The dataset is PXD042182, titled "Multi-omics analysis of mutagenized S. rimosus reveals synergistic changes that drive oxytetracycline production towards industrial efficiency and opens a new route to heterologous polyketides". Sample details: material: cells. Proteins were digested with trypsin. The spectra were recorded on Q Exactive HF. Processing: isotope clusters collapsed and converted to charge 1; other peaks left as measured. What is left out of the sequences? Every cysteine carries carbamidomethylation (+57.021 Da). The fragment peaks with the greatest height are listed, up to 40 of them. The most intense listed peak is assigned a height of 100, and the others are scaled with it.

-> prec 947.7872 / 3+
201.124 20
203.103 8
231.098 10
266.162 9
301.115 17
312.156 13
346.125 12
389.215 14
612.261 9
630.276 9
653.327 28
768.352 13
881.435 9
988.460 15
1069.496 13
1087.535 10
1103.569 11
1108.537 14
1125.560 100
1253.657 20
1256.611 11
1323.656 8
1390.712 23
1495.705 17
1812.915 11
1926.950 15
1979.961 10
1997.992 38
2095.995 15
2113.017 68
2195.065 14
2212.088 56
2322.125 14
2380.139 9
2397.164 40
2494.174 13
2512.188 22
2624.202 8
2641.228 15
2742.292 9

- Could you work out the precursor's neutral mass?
  The calculation (m/z − 1.00728) × 3 returns 2840.340 Da.

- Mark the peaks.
  m/z 389.215: y3 +NQK
m/z 653.327: y5 +TY
m/z 768.352: y6 +D
m/z 881.435: y7 +L
m/z 1125.560: y9 +PF
m/z 1253.657: y10 +K
m/z 1390.712: y11 +H
m/z 1812.915: y14 +FFQ
m/z 1926.950: y15 +N
m/z 1997.992: y16 +A
m/z 2113.017: y17 +D
m/z 2212.088: y18 +V
m/z 2397.164: y20 +GQ
m/z 2512.188: y21 +D
m/z 1256.611: y21 2+
m/z 2641.228: y22 +E
m/z 2742.292: y23 +T
m/z 201.124: b2 +VT
m/z 630.276: b6
m/z 1108.537: y9-NH3
m/z 1979.961: y16-H2O
m/z 2095.995: y17-NH3
m/z 2195.065: y18-NH3
m/z 2322.125: y19-H2O
m/z 2380.139: y20-NH3
m/z 2494.174: y21-H2O
m/z 2624.202: y22-NH3
m/z 312.156: b3-H2O
m/z 612.261: b6-H2O
m/z 203.103: internal-TE-CO
m/z 231.098: internal-TE
m/z 266.162: internal-HK
m/z 301.115: internal-DGQ
m/z 346.125: internal-TED

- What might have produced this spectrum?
  VTEDGQVDANFFQHKPFLDTYNQK (99%)

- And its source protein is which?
  Lipoprotein (SRIMR7_33985, A0ABY3ZBL7), residues 86 to 109.

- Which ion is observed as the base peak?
  You are looking at y9 at m/z 1125.560, which corresponds to the last 9 residues (PFLDTYNQK), charge 1+.

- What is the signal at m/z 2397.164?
  The m/z 2397.164 peak is y20, meaning the last 20 residues (GQVDANFFQHKPFLDTYNQK), charge 1+.